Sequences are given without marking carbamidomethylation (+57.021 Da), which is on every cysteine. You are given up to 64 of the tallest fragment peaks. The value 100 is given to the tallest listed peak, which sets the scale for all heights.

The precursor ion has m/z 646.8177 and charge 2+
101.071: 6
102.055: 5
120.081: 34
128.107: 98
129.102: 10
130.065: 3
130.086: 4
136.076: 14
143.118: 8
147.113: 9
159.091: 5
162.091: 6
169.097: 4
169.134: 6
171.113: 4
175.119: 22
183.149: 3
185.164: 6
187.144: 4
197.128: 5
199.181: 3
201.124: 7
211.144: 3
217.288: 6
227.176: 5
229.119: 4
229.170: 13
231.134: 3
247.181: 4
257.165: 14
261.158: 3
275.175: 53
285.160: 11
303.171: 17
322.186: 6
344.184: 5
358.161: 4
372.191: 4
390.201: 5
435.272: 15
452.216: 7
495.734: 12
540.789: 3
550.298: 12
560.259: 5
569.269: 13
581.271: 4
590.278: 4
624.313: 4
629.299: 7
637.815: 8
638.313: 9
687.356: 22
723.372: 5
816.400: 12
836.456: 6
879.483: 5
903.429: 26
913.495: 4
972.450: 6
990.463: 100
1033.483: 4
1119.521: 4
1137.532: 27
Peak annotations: y1 (175.119) | y2 (322.186) | y3 (435.272) | y4 (550.298) | y5 (687.356) | y5^2 (344.184) | y6 (816.400) | y7 (903.429) | y7^2 (452.216) | y8 (990.463) | y8^2 (495.734) | y9 (1137.532) | y9^2 (569.269) | b2 (303.171) | b3 (390.201) | y8-18 (972.450) | y9-18 (1119.521) | y9-18^2 (560.259) | b2-18 (285.160) | b3-18 (372.191) | a1 (128.107) | a2 (275.175) | precursor-18^2 (637.815) | internal-DI-28 (201.124) | internal-DI (229.119) | internal-IF (261.158) | imm. E (102.055) | imm. F (120.081) | precursor-18^2 isotope (638.313)
Match: (+42.01)-IFSSEHDIFR (confidence 75%)
Observed mass: 1291.621 Da

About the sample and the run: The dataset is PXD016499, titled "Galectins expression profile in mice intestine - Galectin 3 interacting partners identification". The sample under study is from Mus musculus. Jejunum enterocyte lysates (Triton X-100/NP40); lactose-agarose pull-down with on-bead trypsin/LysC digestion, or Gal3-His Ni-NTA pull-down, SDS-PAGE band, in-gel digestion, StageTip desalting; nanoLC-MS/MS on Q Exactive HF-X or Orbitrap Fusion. Recorded for this sample: strain: C57BL/6; material: jejunum enterocytes. The digest was prepared with trypsin. The spectra were recorded with HCD fragmentation.